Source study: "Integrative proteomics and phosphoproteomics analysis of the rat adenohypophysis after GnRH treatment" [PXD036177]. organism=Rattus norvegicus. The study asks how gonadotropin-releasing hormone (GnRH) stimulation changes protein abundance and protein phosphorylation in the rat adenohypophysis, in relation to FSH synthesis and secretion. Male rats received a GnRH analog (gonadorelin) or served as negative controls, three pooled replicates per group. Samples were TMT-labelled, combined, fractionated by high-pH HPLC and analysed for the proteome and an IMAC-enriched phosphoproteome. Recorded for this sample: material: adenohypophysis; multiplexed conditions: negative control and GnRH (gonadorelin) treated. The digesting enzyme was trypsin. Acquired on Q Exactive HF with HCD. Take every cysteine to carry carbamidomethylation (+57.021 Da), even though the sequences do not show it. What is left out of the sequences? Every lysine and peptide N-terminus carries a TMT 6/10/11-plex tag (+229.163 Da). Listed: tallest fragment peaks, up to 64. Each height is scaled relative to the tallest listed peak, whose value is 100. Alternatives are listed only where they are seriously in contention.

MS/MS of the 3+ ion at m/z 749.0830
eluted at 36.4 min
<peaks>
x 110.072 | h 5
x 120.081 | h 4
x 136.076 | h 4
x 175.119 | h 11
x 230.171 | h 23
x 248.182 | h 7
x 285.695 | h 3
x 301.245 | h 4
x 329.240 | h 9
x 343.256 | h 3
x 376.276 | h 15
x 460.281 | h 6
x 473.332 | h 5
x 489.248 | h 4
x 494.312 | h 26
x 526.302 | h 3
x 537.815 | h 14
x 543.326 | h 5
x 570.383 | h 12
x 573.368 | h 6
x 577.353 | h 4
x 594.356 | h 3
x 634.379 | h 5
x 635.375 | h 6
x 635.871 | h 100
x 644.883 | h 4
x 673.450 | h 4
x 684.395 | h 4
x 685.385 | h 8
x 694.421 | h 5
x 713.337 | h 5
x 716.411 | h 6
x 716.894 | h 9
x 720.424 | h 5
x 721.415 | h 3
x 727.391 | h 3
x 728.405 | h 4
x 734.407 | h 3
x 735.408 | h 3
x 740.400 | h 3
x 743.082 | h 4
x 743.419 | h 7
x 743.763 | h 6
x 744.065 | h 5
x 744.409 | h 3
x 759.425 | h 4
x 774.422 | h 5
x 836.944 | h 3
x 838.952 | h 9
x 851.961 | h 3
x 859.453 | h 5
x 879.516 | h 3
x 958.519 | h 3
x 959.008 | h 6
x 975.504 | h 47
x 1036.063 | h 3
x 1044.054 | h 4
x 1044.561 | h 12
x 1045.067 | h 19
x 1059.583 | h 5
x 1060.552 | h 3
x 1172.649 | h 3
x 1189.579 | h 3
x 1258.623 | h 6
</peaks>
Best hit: VMLGETN[Deamidated]PADSKPGTIR - firm
Modifications: deamidation on N7 | Elemental formula: C91[13C]8H167N23[15N]2O31S | Calculated mass: 2244.2190 Da | Error: +3.7 ppm | Share of listed intensity explained: 53% | Bond coverage: 8 of 16 | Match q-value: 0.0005 | Stretches of unproven order: G4-E5, T6-N7, P8-D10, S11-K12, P13-I16
Interpreted peaks:
ion	m/z
y1	175.119
y5	543.326
y7^2	494.312
y10^2	635.871
y14^2	836.944
y16^2	959.008
b1	329.240
b2	460.281
b3	573.368
b5	759.425
b7	975.504
b10	1258.623
b12^2	851.961
b16^2	1036.063
y5-NH3	526.302
a1	301.245
precursor-H2O^3	743.082
tag ion	230.171
precursor-H2O^3 iso1	743.419